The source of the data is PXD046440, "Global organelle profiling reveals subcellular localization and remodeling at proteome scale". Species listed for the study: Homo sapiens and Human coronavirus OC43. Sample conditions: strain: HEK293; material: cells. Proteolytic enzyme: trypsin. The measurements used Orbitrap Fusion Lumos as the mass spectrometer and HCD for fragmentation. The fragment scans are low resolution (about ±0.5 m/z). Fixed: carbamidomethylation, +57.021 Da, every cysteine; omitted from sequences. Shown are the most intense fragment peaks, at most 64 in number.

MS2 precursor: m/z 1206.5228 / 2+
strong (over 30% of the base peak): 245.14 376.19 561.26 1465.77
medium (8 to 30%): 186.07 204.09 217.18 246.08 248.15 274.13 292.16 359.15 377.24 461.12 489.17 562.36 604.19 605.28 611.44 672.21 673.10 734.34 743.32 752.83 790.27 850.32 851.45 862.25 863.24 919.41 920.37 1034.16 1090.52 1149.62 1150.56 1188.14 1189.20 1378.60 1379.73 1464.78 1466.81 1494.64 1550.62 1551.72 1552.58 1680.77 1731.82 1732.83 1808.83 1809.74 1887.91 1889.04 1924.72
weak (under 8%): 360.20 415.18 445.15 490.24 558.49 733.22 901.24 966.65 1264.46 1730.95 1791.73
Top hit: PFMLDEEGDTQTEETQPSETK (prob. 0.99)
PTMs: none
Mass error: -0.5 ppm
Share of listed intensity explained: 46%
Cleavages seen: 11 of 20
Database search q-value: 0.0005
Organism: Homo sapiens
Measured neutral mass: 2411.031 Da
Order not fixed by the main ion series: P1-F2, G8-D9, T10-Q11, T12-E14, T15-Q16, P17-E19, T20-K21
Assigned peaks:
ion	m/z
y2	248.15
y5	561.26
y7	790.27
y10	1149.62
y12	1378.60
y14	1550.62
y16	1808.83
b2	245.14
b3	376.19
b4	489.17
b5	604.19
b6	733.22
b7	862.25
y6-NH3	672.21
y16-NH3	1791.73
b8-H2O	901.24
a2	217.18
y3-H2O or b3-NH3	359.15
y8 or b8	919.41
y5 13C	562.36
b7 13C	863.24
y12 13C	1379.73
y16 13C	1809.74